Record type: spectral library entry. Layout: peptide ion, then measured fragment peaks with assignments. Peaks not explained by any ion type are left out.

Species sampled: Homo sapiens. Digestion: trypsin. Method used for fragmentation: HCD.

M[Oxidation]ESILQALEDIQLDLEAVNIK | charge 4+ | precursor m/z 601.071
m=544.346;h=1000 (y5)
m=673.389;h=945 (y6)
m=901.500;h=744 (y8)
m=789.382;h=629 (b7)
m=101.072;h=610 (imm Q)
m=590.287;h=485 (b5)
m=786.474;h=481 (y7)
m=1014.585;h=468 (y9)
m=201.124;h=397 (internal-SI)
m=473.309;h=358 (y4)
m=374.240;h=348 (y3)
m=459.191;h=327 (b4-H2O)
m=229.119;h=323 (internal-DI)
m=358.161;h=279 (internal-LED)
m=1146.533;h=271 (b10)
m=477.202;h=263 (b4)
m=357.178;h=262 (internal-DIQ)
m=277.086;h=260 (b2)
m=718.346;h=247 (b6)
m=429.198;h=235 (internal-ALED)
m=242.150;h=220 (internal-LQ)
m=1142.642;h=186 (y10)
m=102.055;h=178 (imm E)
m=147.113;h=171 (y1)
m=285.156;h=162 (internal-AVN)
m=245.077;h=90 (internal-ED)
m=1125.617;h=86 (y10-NH3)
m=883.488;h=85 (y8-H2O)
m=486.220;h=85 (internal-EDIQ)
m=357.214;h=82 (y3-NH3)
m=655.379;h=80 (y6-H2O)
m=185.129;h=80 (internal-AL)
m=243.134;h=80 (internal-LE)
Est. probability: 99%

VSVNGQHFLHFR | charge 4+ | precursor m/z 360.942
m=159.113;h=1000 (a2)
m=719.399;h=430 (y5)
m=572.331;h=343 (y4)
m=459.247;h=268 (y3)
m=110.072;h=245 (imm H)
m=322.187;h=202 (y2)
m=120.081;h=188 (imm F)
m=428.733;h=171 (y6++)
m=175.119;h=170 (y1)
m=856.458;h=168 (y6)
m=187.108;h=118 (b2)
m=569.781;h=108 (y9-NH3++)
m=285.135;h=99 (internal-HF)
m=578.795;h=80 (y9++ isotope)
m=578.294;h=80 (y9++)
m=484.253;h=60 (y7-NH3++)
m=398.218;h=57 (internal-HFL)
m=257.140;h=55 (internal-HF-CO)
m=521.275;h=50 (y8++)
m=172.072;h=49 (internal-NG)
m=442.220;h=49 (y3-NH3)
m=300.130;h=43 (internal-NGQ)
Est. probability: 99%

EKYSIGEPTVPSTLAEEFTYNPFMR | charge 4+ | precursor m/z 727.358
m=550.284;h=1000 (y4)
m=664.327;h=764 (y5)
m=827.392;h=707 (y6)
m=928.439;h=553 (y7)
m=136.077;h=486 (imm Y)
m=120.082;h=371 (imm F)
m=1075.511;h=312 (y8)
m=1104.565;h=305 (b10)
m=987.482;h=273 (b9-H2O)
m=807.391;h=241 (b7)
m=275.645;h=239 (y4++)
m=902.431;h=226 (y15++ isotope)
m=789.388;h=217 (b7-H2O)
m=599.308;h=185 (internal-PSTLAE)
m=1086.542;h=178 (b10-H2O)
m=901.938;h=171 (y15++)
m=1005.484;h=162 (b9)
m=1204.560;h=156 (y9)
m=268.132;h=155 (internal-PST-H2O)
m=286.142;h=131 (internal-PST)
m=470.265;h=129 (internal-PSTLA)
m=533.260;h=121 (y4-NH3)
m=603.321;h=120 (b5-H2O)
m=893.430;h=118 (y15-H2O++ isotope)
m=453.231;h=115 (y3)
m=494.248;h=111 (b9-H2O++)
m=399.227;h=110 (internal-PSTL)
m=1057.513;h=99 (y8-H2O)
m=543.781;h=98 (b10-H2O++)
m=892.927;h=95 (y15-H2O++)
m=201.089;h=94 (internal-AE)
m=1333.588;h=92 (y10)
m=250.121;h=92 (internal-YN-CO)
m=278.116;h=90 (internal-YN)
m=175.121;h=88 (y1)
Est. probability: 99%

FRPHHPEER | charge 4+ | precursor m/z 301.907
m=110.073;h=1000 (imm H)
m=265.634;h=897 (y4++)
m=538.294;h=811 (b4)
m=433.208;h=719 (y3)
m=304.162;h=474 (y2)
m=120.082;h=465 (imm F)
m=530.262;h=370 (y4)
m=287.154;h=352 (b2-NH3)
m=510.298;h=248 (a4)
m=175.120;h=223 (y1)
m=235.121;h=207 (internal-PH)
m=415.197;h=186 (y3-H2O)
m=256.629;h=148 (y4-H2O++)
m=667.321;h=110 (y5)
m=199.110;h=106 (internal-PE-CO)
m=338.179;h=106 (b5++)
m=353.184;h=97 (y8+++)
m=334.163;h=96 (y5++)
m=402.695;h=90 (y6++)
m=275.128;h=84 (internal-HH)
m=227.104;h=77 (internal-PE)
m=112.088;h=77 (imm R-NH3)
m=391.223;h=73 (internal-RPH)
m=286.153;h=57 (y2-H2O)
m=158.094;h=51 (y1-NH3)
m=207.126;h=45 (internal-PH-CO)
m=372.181;h=39 (internal-PHH)
m=225.789;h=36 (b5+++)
Est. probability: 99%